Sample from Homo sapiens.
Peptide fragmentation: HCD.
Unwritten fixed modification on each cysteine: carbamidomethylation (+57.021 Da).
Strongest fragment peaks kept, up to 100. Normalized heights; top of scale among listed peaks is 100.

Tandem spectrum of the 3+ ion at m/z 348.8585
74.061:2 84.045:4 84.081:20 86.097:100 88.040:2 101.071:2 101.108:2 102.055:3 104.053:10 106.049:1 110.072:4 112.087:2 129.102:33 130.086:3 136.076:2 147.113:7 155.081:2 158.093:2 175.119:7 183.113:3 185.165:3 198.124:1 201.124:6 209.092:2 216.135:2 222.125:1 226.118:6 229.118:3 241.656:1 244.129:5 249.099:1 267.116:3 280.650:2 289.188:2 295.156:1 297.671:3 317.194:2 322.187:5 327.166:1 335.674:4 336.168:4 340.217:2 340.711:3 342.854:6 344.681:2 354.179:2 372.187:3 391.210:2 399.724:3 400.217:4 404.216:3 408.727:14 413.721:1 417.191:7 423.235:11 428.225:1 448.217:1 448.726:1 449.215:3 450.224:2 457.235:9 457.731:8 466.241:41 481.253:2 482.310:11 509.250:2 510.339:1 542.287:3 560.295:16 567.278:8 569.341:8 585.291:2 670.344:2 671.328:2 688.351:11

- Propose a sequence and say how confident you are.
  LDKQHTFR
Match confidence: 99%

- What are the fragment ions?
  74.061 = T immonium; 84.045 = Q-NH3 immonium; 84.081 = K-NH3 immonium; 86.097 = L/I immonium; 88.040 = D immonium; 101.071 = Q immonium; 101.108 = K immonium; 110.072 = H immonium; 112.087 = R-NH3 immonium; 158.093 = y1-NH3; 175.119 = y1; 201.124 = a2; 216.135 = internal DK-CO; 229.118 = b2; 244.129 = internal DK; 280.650 = y4++; 322.187 = y2; 335.674 = y5-H2O++; 336.168 = y5-NH3++; 342.854 = p-H2O+++; 344.681 = y5++; 372.187 = internal DKQ; 399.724 = y6-H2O++; 400.217 = y6-NH3++; 408.727 = y6++; 423.235 = y3; 457.235 = y7-H2O++; 457.731 = y7-NH3++; 466.241 = y7++; 509.250 = internal DKQH; 542.287 = y4-H2O; 560.295 = y4; 670.344 = y5-H2O; 671.328 = y5-NH3; 688.351 = y5